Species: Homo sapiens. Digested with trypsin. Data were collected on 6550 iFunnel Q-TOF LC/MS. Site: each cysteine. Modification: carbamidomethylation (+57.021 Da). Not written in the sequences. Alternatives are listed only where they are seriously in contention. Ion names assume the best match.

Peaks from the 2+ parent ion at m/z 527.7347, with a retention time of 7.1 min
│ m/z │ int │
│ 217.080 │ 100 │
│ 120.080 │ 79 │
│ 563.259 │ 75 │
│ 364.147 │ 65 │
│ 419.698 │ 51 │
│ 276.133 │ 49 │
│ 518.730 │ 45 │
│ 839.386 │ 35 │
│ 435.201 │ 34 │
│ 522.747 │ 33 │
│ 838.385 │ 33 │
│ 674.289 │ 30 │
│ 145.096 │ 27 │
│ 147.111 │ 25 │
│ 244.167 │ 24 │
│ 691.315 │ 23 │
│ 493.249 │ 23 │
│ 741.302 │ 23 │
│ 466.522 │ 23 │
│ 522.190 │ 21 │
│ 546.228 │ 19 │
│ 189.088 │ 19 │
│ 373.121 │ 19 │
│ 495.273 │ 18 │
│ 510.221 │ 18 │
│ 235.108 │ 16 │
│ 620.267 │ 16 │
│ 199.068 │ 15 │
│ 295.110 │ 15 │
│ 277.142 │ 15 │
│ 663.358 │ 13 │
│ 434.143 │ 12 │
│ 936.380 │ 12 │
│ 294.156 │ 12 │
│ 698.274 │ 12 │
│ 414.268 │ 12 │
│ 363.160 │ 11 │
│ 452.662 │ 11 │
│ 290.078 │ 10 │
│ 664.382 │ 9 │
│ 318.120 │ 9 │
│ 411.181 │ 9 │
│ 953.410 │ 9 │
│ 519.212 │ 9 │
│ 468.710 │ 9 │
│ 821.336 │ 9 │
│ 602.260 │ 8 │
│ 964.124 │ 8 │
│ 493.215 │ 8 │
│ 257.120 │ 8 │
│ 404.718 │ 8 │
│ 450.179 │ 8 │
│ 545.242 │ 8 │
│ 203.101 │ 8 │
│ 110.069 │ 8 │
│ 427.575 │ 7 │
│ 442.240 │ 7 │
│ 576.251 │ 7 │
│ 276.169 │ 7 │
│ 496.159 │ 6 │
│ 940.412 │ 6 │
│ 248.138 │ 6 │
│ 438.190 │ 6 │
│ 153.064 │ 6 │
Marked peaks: 147.111 (y1 +K), 435.201 (y4 +GCA), 563.259 (y5 +Q), 691.315 (y6 +Q), 838.385 (y7 +F), 419.698 (y7^2), 953.410 (y8 +D), 217.080 (b2 +TD), 364.147 (b3 +F), 620.267 (b5 +QQ), 546.228 (y5-NH3), 674.289 (y6-NH3), 411.181 (y7-NH3^2), 936.380 (y8-NH3), 199.068 (b2-H2O), 602.260 (b5-H2O), 189.088 (a2), 518.730 (p-H2O^2), 519.212 (p-NH3^2), 248.138 (int FQ-CO), 276.133 (int FQ), 120.080 (imm F), 839.386 (y7 isotope)
First choice: TDFQQGCAK
Posterior probability: 99%
Calculated monoisotopic mass: 1053.4549 Da
Error: -0.1 ppm
Share of listed intensity explained: 60%
Cleavages seen: 6 of 8
Species: Homo sapiens